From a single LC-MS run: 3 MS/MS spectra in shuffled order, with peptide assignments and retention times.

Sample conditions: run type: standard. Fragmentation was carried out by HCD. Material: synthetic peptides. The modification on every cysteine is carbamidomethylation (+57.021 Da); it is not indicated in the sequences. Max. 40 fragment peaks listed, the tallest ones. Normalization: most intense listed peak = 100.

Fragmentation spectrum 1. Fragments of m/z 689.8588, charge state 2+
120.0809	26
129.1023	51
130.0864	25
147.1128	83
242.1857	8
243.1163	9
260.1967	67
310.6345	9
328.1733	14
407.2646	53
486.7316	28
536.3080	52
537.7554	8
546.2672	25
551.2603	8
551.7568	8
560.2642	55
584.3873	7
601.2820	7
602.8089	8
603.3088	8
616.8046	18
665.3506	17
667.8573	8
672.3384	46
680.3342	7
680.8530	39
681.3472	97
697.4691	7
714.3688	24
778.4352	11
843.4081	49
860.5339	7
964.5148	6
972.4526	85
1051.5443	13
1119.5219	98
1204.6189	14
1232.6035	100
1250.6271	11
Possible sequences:
  GNRSWLEEFLK (secure)
Matched peaks:
147.1128	y1
260.1967	y2
407.2646	y3
536.3080	y4
665.3506	y5
778.4352	y6
964.5148	y7
1051.5443	y8
328.1733	b3
601.2820	b5
714.3688	b6
843.4081	b7
972.4526	b8
486.7316	b8++
1119.5219	b9
560.2642	b9++
1232.6035	b10
616.8046	b10++
129.1023	y1-H2O
130.0864	y1-NH3
242.1857	y2-H2O
551.2603	b9-H2O++
551.7568	b9-NH3++
680.8530	parent-H2O++
681.3472	parent-NH3++
120.0809	immonium F
Retention time: 48.1 min

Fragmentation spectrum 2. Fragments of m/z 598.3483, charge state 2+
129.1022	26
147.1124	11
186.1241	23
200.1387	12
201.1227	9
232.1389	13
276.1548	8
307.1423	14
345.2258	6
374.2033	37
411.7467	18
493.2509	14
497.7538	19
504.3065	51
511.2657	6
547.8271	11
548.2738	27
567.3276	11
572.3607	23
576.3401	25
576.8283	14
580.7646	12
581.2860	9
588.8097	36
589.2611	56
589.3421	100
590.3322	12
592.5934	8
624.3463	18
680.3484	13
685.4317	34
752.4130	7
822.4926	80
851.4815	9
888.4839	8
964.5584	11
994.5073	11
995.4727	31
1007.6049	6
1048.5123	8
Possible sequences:
  TSGKHIQVLGR (secure)
Matched peaks:
232.1389	y2
345.2258	y3
572.3607	y5
685.4317	y6
822.4926	y7
411.7467	y7++
1007.6049	y9
504.3065	y9++
547.8271	y10++
374.2033	b4
511.2657	b5
624.3463	b6
752.4130	b7
851.4815	b8
964.5584	b9
493.2509	b5-H2O
589.3421	parent-H2O++
186.1241	int. GK
Retention time: 17.5 min

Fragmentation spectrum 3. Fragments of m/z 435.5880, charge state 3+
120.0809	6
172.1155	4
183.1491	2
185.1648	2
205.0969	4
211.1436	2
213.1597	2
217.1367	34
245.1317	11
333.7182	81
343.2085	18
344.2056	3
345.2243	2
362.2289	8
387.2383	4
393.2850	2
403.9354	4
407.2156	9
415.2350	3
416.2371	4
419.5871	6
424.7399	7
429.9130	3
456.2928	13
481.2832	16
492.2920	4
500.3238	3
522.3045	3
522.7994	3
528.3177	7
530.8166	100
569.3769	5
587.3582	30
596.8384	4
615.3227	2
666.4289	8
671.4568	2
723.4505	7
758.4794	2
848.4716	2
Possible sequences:
  MIVLNNKFGLR (secure)
Matched peaks:
345.2243	y3
492.2920	y4
848.4716	y7
424.7399	y7++
481.2832	y8++
530.8166	y9++
587.3582	y10++
245.1317	b2
522.3045	y9-NH3++
217.1367	a2
429.9130	parent-NH3+++
185.1648	int. IV-CO
205.0969	int. FG
213.1597	int. IV
120.0809	immonium F
Retention time: 38.5 min